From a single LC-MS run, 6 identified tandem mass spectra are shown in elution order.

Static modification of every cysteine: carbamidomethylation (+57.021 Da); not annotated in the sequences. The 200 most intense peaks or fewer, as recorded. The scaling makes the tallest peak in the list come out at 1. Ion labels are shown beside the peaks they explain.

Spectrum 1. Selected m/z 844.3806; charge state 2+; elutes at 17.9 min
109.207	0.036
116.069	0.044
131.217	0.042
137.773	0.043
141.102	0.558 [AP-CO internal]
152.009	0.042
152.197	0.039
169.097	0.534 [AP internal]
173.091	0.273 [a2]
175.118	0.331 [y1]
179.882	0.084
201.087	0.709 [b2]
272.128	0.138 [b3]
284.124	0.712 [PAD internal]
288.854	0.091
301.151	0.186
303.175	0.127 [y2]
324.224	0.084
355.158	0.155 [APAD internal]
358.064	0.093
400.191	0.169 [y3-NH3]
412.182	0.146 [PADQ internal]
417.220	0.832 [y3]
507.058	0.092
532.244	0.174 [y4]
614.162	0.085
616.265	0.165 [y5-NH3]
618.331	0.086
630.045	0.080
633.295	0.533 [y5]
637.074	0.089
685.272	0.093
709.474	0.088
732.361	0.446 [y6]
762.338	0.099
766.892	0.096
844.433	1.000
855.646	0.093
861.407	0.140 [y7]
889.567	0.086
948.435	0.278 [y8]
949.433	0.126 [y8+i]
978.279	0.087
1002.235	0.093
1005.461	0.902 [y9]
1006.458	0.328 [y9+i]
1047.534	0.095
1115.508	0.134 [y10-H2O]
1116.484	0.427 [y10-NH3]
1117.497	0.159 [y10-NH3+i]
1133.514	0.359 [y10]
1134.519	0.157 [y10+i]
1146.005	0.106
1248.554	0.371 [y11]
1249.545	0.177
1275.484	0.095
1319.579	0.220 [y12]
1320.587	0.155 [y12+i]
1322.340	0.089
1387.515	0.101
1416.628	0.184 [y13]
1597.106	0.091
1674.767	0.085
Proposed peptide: AEAPADQGSEVTDNQR - near certain, 99%
Chemical formula: C66H106N22O30

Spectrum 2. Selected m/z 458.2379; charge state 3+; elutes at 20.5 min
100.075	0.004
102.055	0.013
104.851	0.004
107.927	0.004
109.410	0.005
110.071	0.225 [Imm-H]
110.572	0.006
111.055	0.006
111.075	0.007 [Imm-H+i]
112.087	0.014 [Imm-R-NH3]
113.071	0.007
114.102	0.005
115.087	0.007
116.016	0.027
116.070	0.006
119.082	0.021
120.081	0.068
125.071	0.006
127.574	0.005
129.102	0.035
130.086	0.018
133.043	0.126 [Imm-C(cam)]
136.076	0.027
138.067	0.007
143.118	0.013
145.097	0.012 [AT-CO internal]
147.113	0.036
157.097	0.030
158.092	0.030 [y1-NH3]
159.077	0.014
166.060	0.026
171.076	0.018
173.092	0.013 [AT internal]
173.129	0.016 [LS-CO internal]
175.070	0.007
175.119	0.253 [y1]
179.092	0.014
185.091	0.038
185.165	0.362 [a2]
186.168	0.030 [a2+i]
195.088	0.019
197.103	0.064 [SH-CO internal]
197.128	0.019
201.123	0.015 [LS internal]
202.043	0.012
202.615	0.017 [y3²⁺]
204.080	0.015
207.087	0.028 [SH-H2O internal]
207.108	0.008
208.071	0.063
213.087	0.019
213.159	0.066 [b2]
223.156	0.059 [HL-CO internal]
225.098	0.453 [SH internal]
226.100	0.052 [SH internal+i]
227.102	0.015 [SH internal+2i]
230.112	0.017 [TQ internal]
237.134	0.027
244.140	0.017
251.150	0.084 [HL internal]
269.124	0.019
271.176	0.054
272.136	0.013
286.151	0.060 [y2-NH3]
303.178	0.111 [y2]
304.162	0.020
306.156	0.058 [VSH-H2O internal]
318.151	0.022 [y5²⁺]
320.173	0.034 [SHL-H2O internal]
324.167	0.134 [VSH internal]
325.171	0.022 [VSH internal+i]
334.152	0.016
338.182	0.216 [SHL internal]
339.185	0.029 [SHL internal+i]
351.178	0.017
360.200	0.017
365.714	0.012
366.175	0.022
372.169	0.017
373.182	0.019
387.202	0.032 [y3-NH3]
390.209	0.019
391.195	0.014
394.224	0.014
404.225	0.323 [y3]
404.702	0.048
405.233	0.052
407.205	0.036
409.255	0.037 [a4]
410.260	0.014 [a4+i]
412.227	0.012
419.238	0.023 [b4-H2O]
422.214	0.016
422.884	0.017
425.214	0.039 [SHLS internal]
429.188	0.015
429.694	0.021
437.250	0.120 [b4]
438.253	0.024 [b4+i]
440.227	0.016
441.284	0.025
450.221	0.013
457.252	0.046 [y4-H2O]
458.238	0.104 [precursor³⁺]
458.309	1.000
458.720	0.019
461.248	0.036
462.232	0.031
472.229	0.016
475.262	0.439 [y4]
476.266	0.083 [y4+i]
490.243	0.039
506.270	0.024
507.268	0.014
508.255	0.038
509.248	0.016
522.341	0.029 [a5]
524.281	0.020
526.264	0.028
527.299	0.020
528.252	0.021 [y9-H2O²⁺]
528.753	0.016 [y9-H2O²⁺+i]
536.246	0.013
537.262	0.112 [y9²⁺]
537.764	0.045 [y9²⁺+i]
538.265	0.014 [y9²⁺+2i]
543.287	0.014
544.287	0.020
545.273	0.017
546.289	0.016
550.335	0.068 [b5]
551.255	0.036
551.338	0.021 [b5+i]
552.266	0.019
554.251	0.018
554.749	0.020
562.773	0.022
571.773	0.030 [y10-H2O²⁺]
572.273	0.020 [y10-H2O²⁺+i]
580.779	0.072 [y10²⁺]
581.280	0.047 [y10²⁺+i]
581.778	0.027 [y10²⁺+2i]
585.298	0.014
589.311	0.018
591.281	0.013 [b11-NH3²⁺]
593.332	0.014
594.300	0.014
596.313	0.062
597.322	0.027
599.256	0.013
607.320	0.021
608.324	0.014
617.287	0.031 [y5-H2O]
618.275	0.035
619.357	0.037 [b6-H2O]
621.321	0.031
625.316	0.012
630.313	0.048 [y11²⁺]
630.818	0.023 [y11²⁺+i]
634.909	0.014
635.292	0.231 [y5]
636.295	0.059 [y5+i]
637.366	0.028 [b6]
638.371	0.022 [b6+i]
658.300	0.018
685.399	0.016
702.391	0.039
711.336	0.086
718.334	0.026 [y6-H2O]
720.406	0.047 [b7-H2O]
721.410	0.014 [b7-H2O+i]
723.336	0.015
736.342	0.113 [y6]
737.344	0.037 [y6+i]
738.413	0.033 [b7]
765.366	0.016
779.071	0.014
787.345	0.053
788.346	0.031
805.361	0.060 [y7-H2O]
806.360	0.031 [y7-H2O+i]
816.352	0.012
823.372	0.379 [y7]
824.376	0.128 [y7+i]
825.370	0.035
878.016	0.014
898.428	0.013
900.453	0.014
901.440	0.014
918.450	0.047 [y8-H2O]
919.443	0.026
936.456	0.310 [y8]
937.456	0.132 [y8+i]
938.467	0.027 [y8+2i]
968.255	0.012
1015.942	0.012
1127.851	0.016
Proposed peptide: LVSHLSTCATQR - near certain, 99%
Chemical formula: C56H97N19O19S

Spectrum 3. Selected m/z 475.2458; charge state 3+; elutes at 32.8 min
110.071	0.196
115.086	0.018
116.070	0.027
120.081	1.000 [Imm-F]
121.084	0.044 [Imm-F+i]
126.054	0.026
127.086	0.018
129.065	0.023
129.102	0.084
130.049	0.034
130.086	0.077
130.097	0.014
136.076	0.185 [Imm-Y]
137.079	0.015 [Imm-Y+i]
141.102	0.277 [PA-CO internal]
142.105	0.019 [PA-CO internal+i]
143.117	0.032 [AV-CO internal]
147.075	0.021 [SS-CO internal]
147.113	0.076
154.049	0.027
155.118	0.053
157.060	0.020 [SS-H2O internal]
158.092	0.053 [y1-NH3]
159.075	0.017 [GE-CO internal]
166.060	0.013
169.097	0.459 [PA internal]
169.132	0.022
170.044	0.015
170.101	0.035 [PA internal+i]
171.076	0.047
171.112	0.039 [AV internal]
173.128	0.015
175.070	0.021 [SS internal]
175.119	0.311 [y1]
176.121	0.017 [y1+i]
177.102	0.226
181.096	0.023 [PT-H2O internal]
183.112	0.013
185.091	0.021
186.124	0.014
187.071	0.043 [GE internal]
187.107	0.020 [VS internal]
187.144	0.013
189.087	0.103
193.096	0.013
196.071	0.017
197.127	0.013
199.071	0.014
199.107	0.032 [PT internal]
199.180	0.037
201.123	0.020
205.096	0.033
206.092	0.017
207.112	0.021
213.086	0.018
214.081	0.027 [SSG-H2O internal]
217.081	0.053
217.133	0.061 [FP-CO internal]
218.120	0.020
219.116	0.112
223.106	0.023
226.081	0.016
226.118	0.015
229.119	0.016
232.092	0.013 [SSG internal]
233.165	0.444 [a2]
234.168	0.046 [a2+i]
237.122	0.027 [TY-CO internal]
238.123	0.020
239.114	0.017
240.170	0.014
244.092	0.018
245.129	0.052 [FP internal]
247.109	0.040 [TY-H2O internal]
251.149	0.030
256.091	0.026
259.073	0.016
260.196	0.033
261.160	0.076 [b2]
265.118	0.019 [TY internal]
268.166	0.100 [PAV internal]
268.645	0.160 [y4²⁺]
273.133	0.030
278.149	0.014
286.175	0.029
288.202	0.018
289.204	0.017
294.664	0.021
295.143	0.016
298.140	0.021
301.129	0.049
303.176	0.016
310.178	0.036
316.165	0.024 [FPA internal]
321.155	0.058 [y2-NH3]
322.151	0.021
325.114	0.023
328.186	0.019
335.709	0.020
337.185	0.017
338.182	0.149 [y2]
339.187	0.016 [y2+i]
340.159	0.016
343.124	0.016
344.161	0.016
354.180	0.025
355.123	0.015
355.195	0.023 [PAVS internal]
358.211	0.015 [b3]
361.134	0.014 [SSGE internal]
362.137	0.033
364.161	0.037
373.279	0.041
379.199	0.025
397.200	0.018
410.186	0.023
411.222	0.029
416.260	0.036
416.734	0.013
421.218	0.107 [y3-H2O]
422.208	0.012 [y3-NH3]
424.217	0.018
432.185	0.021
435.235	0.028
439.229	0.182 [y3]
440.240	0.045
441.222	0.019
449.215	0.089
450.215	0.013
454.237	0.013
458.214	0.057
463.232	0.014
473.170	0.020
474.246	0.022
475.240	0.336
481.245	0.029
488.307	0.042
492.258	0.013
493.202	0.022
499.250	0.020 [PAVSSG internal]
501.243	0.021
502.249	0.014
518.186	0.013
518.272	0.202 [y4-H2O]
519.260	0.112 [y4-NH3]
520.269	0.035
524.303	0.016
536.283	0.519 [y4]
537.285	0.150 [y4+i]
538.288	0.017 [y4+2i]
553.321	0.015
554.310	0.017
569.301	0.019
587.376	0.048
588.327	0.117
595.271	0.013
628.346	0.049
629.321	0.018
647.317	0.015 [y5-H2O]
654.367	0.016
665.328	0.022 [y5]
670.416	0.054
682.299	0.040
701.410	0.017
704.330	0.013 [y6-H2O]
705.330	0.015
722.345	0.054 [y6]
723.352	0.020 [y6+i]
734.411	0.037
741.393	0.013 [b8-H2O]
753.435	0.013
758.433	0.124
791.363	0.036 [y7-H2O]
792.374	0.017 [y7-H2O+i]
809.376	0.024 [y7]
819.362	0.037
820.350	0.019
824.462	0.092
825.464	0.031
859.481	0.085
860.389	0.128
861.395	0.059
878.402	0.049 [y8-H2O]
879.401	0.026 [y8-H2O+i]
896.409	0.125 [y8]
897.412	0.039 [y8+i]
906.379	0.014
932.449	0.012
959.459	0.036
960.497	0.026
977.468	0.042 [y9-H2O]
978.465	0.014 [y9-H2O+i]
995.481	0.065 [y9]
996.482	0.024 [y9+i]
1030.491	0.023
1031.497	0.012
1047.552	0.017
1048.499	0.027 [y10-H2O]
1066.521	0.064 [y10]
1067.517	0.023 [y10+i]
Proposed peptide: LFPAVSSGEPTYR - near certain, 99%
Chemical formula: C65H98N16O20

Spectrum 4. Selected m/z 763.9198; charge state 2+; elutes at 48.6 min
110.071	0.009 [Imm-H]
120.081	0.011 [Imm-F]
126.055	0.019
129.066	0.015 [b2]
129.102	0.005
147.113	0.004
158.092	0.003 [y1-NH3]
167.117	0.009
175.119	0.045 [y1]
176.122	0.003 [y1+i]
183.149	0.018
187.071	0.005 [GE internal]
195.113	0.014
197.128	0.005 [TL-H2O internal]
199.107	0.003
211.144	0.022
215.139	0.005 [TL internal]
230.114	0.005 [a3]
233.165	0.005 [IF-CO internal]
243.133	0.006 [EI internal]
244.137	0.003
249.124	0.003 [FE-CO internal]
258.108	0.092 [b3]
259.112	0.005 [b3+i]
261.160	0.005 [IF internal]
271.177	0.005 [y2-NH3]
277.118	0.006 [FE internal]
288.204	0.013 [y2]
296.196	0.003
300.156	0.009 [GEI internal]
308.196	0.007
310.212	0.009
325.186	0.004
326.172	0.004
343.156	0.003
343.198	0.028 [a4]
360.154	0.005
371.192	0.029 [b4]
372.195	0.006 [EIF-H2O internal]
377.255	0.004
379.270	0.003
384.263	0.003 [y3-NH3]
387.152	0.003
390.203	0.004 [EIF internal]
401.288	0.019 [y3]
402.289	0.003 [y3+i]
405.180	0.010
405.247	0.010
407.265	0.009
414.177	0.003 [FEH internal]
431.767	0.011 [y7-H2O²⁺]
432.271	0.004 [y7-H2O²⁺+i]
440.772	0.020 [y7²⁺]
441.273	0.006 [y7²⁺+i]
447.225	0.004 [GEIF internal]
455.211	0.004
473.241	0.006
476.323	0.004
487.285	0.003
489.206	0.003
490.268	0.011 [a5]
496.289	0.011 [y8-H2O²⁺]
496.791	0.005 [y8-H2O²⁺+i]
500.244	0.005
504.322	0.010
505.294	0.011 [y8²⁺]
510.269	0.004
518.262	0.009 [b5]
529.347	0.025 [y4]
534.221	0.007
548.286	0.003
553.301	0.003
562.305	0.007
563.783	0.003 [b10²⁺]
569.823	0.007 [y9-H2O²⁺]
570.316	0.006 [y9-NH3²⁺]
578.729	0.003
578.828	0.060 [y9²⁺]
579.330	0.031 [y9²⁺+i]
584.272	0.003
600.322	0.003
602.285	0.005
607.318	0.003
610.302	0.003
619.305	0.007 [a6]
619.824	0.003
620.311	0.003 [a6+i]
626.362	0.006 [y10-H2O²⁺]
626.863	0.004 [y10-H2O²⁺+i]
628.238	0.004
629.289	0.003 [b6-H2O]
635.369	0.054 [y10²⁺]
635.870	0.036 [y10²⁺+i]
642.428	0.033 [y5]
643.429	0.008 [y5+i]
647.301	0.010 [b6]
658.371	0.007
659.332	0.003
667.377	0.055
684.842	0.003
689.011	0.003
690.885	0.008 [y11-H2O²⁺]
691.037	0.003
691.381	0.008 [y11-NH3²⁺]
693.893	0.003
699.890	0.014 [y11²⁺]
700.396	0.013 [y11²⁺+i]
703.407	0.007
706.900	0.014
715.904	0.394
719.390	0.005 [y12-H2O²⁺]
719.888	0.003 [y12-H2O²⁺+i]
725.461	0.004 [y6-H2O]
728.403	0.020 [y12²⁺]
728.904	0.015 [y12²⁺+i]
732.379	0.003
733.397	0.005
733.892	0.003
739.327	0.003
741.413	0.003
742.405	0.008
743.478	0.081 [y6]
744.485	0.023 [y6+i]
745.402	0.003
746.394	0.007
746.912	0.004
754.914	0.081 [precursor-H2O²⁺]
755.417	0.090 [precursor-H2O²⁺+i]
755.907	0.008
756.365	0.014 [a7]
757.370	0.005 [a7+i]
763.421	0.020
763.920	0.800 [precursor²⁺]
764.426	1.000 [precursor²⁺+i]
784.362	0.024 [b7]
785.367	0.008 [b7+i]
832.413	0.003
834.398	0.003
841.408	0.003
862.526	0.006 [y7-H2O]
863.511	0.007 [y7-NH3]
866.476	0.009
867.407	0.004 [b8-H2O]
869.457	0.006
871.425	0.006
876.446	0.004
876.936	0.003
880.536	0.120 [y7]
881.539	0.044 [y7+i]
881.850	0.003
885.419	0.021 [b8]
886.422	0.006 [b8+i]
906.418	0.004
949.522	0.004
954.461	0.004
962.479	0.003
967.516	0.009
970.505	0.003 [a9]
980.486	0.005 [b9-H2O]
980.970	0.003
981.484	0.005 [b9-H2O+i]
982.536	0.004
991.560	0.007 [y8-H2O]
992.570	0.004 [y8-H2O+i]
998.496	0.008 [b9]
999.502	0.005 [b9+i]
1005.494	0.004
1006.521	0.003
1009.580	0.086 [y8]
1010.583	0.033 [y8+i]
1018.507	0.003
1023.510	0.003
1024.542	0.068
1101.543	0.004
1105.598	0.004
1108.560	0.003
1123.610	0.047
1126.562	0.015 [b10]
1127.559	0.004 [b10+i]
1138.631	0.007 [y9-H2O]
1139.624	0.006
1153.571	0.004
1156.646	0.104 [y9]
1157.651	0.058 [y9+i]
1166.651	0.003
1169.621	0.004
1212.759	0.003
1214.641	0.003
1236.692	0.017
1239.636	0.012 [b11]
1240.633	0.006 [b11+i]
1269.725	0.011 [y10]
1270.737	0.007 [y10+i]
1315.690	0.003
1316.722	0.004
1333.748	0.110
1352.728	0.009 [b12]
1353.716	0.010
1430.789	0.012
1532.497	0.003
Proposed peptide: AGEIFEHTLQLIR - near certain, 99%
Chemical formula: C69H111N19O20

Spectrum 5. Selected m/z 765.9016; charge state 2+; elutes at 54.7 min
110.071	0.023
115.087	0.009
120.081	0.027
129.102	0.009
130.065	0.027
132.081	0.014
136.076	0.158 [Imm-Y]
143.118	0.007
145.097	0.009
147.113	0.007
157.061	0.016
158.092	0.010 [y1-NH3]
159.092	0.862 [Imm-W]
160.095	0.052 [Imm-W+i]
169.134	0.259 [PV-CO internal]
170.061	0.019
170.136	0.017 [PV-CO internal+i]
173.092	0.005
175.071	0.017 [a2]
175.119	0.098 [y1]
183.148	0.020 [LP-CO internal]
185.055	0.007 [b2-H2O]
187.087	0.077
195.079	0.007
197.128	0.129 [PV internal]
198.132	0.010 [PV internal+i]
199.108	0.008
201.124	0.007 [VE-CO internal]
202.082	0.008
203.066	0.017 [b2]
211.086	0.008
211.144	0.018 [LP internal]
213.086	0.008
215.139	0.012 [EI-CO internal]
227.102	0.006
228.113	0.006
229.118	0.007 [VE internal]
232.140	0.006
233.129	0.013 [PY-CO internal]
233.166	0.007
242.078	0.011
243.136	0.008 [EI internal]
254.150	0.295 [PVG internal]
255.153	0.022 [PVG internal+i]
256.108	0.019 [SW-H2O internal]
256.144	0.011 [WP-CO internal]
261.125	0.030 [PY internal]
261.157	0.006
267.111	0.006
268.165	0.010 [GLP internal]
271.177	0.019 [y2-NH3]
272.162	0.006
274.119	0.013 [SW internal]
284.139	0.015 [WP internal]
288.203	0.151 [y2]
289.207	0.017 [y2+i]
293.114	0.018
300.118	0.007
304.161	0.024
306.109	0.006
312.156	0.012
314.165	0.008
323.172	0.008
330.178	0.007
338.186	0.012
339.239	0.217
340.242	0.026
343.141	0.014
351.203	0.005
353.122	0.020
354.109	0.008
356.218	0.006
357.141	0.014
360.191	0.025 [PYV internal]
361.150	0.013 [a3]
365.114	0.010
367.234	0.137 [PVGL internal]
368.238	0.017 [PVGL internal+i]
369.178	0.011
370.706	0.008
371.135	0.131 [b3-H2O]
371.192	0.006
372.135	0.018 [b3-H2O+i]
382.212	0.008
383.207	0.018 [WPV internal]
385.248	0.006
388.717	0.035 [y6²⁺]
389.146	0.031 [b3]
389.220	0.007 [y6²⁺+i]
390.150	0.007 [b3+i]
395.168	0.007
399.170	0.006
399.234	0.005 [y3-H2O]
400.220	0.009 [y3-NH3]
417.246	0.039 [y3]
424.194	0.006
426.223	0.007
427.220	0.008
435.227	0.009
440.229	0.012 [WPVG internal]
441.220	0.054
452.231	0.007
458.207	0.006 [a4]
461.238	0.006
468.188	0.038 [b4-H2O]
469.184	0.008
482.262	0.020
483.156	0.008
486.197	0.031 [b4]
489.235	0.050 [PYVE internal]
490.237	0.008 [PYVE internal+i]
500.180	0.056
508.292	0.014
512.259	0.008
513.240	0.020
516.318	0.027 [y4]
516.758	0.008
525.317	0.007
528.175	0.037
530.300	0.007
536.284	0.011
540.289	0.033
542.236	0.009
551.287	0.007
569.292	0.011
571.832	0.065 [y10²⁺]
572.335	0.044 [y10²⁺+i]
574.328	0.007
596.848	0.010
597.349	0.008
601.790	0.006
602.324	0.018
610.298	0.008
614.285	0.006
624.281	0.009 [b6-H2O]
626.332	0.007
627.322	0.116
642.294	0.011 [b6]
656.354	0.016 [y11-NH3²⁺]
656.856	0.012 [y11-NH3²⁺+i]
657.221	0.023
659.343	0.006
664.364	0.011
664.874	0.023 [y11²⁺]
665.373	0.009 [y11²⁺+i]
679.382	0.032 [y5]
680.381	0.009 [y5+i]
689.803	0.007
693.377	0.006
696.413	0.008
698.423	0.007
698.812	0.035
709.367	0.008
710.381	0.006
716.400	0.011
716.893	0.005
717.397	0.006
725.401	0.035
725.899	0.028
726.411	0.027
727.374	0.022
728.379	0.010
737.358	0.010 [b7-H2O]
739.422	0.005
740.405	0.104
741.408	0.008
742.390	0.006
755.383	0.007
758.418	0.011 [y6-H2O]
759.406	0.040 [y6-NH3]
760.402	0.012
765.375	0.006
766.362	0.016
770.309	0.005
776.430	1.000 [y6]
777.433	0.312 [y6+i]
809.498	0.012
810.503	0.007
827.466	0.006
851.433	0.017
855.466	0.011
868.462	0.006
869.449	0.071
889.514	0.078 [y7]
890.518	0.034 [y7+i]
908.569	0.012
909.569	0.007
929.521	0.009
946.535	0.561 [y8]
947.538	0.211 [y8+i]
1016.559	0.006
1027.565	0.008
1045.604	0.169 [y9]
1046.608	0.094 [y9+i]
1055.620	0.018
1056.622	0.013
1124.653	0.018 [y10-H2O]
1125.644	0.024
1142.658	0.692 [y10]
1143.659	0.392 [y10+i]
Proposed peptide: DSWPVGLPYVEIR - near certain, 99%
Chemical formula: C72H107N17O20

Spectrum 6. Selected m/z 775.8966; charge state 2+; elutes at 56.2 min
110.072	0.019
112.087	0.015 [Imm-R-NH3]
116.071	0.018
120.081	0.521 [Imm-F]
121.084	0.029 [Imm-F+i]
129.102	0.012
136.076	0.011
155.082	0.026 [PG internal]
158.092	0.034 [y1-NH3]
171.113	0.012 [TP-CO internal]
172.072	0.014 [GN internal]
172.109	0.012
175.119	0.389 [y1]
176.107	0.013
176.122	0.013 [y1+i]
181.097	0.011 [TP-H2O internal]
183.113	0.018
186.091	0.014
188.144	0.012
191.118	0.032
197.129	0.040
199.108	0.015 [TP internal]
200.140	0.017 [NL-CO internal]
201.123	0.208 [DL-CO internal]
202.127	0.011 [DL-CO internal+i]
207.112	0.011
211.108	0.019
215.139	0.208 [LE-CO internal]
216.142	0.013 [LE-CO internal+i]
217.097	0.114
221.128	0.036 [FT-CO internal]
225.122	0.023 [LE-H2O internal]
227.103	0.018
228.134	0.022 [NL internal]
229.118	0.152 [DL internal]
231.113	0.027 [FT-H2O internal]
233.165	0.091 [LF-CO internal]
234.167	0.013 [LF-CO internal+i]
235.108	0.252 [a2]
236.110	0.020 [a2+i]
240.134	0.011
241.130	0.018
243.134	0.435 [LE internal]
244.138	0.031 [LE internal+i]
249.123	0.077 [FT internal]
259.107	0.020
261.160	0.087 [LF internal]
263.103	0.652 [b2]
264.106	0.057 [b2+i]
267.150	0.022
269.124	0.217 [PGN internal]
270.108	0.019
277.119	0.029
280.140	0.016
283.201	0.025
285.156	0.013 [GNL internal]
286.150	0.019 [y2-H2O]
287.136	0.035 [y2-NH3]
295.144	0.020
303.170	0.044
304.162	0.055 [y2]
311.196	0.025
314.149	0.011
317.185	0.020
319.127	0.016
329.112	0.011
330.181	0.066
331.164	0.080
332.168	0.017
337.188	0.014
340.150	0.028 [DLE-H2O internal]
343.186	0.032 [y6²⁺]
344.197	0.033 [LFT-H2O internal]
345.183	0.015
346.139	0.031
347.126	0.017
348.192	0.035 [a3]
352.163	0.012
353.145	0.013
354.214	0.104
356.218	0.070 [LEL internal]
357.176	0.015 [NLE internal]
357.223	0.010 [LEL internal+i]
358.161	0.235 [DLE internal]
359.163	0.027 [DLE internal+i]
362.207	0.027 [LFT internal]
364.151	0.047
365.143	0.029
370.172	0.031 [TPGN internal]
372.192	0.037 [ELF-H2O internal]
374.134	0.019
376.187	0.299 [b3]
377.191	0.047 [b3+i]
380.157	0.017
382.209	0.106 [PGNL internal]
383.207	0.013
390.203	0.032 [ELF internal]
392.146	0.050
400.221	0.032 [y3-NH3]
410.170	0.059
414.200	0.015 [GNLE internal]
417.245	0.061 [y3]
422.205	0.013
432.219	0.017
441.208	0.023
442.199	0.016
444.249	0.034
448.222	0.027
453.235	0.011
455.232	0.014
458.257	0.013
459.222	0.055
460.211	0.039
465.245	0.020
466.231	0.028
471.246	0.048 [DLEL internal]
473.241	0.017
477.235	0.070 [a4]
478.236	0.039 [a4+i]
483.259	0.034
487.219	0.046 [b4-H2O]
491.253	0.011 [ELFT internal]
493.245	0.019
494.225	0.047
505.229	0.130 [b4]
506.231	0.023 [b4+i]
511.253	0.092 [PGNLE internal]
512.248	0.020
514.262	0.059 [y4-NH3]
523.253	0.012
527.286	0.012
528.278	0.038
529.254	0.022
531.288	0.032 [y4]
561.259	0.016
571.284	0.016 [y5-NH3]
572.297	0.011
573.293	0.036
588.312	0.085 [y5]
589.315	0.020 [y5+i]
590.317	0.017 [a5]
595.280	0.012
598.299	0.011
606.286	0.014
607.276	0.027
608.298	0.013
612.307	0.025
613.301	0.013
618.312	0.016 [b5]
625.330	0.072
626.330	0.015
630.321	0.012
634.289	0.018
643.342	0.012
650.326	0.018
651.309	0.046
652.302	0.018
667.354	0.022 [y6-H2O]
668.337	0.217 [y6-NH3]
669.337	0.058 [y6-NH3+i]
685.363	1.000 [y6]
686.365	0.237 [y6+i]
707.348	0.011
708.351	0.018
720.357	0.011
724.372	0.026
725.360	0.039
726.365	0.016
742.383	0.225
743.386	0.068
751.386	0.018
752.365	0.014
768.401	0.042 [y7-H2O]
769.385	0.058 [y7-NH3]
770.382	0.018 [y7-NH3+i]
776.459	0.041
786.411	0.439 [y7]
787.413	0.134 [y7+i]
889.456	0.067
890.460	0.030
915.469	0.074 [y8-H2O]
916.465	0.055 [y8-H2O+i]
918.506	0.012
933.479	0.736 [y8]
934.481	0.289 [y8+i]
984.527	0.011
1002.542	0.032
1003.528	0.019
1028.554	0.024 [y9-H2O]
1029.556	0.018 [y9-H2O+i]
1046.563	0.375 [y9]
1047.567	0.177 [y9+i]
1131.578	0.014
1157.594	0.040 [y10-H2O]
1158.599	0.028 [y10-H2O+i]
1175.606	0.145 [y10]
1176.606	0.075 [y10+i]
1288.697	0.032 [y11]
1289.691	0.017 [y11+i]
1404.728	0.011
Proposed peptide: FDLELFTPGNLER - near certain, 99%
Chemical formula: C71H107N17O22

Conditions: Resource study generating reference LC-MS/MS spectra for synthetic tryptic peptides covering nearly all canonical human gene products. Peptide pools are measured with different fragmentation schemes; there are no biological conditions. The sample: run type: standard. Fragmented using HCD. Sample: chemically synthesised peptides.